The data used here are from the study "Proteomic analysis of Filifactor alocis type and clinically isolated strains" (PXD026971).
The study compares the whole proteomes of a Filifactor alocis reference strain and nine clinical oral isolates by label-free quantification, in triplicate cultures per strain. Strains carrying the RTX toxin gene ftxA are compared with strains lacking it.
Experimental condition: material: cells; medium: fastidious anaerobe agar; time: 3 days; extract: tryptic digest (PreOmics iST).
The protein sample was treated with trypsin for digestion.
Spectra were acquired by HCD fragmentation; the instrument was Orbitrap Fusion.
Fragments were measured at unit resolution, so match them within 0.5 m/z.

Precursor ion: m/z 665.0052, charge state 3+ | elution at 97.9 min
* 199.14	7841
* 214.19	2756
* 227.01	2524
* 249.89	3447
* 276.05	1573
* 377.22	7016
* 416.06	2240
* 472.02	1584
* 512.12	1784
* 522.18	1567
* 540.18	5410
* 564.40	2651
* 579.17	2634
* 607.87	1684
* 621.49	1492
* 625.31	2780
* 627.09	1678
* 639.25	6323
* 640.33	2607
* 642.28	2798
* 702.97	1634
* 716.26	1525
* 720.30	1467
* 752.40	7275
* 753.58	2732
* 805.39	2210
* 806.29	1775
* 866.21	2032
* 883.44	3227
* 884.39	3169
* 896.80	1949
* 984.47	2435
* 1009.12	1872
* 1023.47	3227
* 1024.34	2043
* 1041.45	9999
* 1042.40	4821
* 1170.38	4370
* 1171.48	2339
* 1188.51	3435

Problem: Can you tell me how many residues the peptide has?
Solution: 17 residues long.

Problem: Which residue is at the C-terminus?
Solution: Lysine (K)

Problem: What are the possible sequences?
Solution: LLSDVNYFGTMLVYTEK
Estimated confidence: very high

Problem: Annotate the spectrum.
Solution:
199.14	a2+
227.01	b2+
276.05	y2+
377.22	y3+
522.18	y4-H2O+
540.18	y4+
621.49	b11++
625.31	b6-NH3+
639.25	y5+
640.33	y5+ isotope
642.28	b6+
752.40	y6+
753.58	y6+ isotope
805.39	b7+
883.44	y7+
984.47	y8+
1041.45	y9+
1042.40	y9+ isotope
1188.51	y10+

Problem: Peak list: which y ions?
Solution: y2, y3, y4, y5, y6, y7, y8, y9 and y10.

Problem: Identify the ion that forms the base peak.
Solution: m/z 1041.45 corresponds to y9+, i.e. the last 9 residues (GTMLVYTEK), charge 1+.

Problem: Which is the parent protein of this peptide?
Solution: Phosphate acetyltransferase (pta, D6GQG5), residues 101 to 117.